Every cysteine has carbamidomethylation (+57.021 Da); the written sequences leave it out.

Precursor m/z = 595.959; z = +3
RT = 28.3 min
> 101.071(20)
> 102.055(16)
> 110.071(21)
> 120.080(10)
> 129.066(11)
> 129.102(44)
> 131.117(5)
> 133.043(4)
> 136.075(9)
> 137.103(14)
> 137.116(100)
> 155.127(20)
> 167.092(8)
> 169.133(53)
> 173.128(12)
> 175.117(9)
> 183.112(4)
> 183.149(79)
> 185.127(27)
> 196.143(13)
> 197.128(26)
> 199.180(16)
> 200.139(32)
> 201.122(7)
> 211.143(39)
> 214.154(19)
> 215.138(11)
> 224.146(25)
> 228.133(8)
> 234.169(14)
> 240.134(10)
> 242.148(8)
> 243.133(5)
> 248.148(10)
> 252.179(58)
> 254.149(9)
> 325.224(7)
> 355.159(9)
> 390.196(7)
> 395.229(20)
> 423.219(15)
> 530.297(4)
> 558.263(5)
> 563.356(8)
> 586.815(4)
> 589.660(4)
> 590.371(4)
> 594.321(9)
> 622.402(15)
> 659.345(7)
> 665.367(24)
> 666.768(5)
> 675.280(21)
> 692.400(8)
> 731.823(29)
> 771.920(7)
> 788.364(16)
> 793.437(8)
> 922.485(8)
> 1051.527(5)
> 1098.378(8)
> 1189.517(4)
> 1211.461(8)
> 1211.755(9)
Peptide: IPIICMCNDR[Label:13C(6)15N(4)]NHPK[Label:13C(6)15N(2)], likely, 80%
Peaks accounted for:
> 101.071(20) n/a
> 102.055(16) n/a
> 110.071(21) Imm-H
> 120.080(10) n/a
> 129.066(11) n/a
> 129.102(44) n/a
> 131.117(5) n/a
> 133.043(4) Imm-C(cam)
> 136.075(9) n/a
> 137.103(14) n/a
> 137.116(100) y1-H2O
> 155.127(20) y1
> 167.092(8) n/a
> 169.133(53) n/a
> 173.128(12) n/a
> 175.117(9) n/a
> 183.112(4) n/a
> 183.149(79) a2
> 185.127(27) n/a
> 196.143(13) n/a
> 197.128(26) n/a
> 199.180(16) n/a
> 200.139(32) n/a
> 201.122(7) n/a
> 211.143(39) b2
> 214.154(19) n/a
> 215.138(11) n/a
> 224.146(25) n/a
> 228.133(8) n/a
> 234.169(14) y2-H2O
> 240.134(10) n/a
> 242.148(8) n/a
> 243.133(5) n/a
> 248.148(10) n/a
> 252.179(58) y2
> 254.149(9) n/a
> 325.224(7) n/a
> 355.159(9) n/a
> 390.196(7) n/a
> 395.229(20) n/a
> 423.219(15) n/a
> 530.297(4) n/a
> 558.263(5) y13+++
> 563.356(8) n/a
> 586.815(4) n/a
> 589.660(4) n/a
> 590.371(4) n/a
> 594.321(9) n/a
> 622.402(15) n/a
> 659.345(7) n/a
> 665.367(24) n/a
> 666.768(5) y10-NH3++
> 675.280(21) y10++
> 692.400(8) n/a
> 731.823(29) y11++
> 771.920(7) n/a
> 788.364(16) y12++
> 793.437(8) n/a
> 922.485(8) n/a
> 1051.527(5) n/a
> 1098.378(8) n/a
> 1189.517(4) y9
> 1211.461(8) n/a
> 1211.755(9) n/a

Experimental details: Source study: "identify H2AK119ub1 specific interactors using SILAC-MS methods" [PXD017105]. Sample species: Homo sapiens. Experimental condition: strain: HEK293T; material: nuclear extract pull-down; extract: mononucleosome pull-down, in-gel digest; bait: H2AK119ub1 mononucleosome and unmodified H2A mononucleosome mixed. Protein digestion was performed with trypsin. The measurements used Q Exactive as the mass spectrometer and HCD for fragmentation.